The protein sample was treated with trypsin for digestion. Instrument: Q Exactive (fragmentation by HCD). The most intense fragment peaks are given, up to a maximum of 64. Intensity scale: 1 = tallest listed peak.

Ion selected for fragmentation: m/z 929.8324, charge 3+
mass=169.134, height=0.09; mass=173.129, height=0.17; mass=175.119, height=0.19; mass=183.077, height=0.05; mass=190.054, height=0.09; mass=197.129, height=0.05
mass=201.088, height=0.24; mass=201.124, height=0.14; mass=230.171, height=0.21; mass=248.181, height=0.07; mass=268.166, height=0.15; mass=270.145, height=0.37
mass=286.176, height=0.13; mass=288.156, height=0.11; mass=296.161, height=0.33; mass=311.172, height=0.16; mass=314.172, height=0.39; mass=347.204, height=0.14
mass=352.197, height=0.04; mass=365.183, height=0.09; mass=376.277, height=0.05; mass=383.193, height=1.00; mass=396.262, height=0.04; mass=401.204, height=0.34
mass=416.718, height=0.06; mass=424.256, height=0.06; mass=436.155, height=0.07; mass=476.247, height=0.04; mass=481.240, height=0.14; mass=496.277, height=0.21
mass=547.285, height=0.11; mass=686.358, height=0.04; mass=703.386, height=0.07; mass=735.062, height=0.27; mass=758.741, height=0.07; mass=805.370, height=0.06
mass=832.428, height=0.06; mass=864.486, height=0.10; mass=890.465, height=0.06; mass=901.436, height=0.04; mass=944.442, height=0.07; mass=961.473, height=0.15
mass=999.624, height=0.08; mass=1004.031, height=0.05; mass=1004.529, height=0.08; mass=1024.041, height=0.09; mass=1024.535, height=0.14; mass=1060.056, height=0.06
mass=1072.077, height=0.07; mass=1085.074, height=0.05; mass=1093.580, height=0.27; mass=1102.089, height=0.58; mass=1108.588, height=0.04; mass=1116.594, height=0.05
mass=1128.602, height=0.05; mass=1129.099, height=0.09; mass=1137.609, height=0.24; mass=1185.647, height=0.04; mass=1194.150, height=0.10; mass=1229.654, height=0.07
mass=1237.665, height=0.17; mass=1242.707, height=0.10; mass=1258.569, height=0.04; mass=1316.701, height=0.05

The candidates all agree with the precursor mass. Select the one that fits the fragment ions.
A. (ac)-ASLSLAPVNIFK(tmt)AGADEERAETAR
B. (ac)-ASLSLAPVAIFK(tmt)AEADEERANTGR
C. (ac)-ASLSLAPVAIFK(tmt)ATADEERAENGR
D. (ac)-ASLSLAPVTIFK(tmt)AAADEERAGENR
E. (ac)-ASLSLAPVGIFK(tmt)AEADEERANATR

The answer is A. b and y ions matched: 19 for A, 9 for B, 9 for C, 10 for D and 11 for E.

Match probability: 99%
Peak assignments: int. PV-CO = 169.134 | int. SL-CO = 173.129 | y1 = 175.119 | b2-H2O = 183.077 | int. PV = 197.129 | b2 = 201.088 | int. SL = 201.124 | intact tag = 230.171 | int. APV = 268.166 | int. SLS-H2O = 270.145 | a3 = 286.176 | int. SLS = 288.156 | b3-H2O = 296.161 | int. PVN = 311.172 | b3 = 314.172 | y3 = 347.204 | y6++ = 352.197 | b4-H2O = 383.193 | b4 = 401.204 | y7++ = 416.718 | int. PVNI = 424.256 | y4 = 476.247 | y8++ = 481.240 | b5-H2O = 496.277 | y5 = 547.285 | y6-NH3 = 686.358 | y6 = 703.386 | y7 = 832.428 | y14++ = 890.465 | y8-NH3 = 944.442 | y8 = 961.473 | y16++ = 1004.031 | y16++ isotope = 1004.529 | y18-NH3++ = 1093.580 | y18++ = 1102.089 | y19-H2O++ = 1128.602 | y19-NH3++ = 1129.099 | y19++ = 1137.609 | y20-NH3++ = 1185.647 | y20++ = 1194.150 | y21++ = 1237.665 | y12-NH3 = 1258.569